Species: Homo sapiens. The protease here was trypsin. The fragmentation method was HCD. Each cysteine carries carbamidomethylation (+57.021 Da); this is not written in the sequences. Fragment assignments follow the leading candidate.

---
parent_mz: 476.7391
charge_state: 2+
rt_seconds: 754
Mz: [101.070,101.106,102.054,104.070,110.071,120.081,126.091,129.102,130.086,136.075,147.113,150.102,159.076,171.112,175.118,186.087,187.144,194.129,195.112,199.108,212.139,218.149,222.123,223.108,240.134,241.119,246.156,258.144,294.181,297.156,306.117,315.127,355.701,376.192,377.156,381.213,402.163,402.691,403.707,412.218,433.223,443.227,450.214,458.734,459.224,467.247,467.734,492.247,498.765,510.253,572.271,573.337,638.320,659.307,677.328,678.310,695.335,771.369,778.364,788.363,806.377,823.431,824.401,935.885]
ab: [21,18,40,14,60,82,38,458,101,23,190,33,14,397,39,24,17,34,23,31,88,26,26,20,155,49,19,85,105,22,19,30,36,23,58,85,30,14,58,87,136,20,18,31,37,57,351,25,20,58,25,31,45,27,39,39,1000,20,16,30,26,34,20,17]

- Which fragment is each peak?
  101.070: Q immonium
101.106: K immonium
102.054: a1
120.081: F immonium
129.102: y1-H2O
130.086: y1-NH3
147.113: y1
186.087: internal GQ
240.134: b2-H2O
241.119: b2-NH3
258.144: b2
294.181: y2
297.156: b3-H2O
315.127: internal GQE
381.213: y3
402.163: internal GQES
403.707: y7-NH3²⁺
412.218: y7²⁺
443.227: b4
467.734: precursor-H2O²⁺
492.247: y4-H2O
510.253: y4
572.271: b5
638.320: y5
659.307: b6
677.328: y6-H2O
678.310: y6-NH3
695.335: y6
788.363: b7-H2O
806.377: b7
823.431: y7

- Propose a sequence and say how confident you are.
  [+42.0106]-SKGQESFK - 99%

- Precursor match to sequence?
  Error -2.6 ppm vs. calculated m/z 476.7404.

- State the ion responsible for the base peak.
  m/z: 695.335 | Ion: y6 | Description: the last 6 residues (GQESFK), charge 1+

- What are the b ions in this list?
  b2, b4, b5, b6 and b7.

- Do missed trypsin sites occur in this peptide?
  Yes, 1; the enzyme did not cut after K2.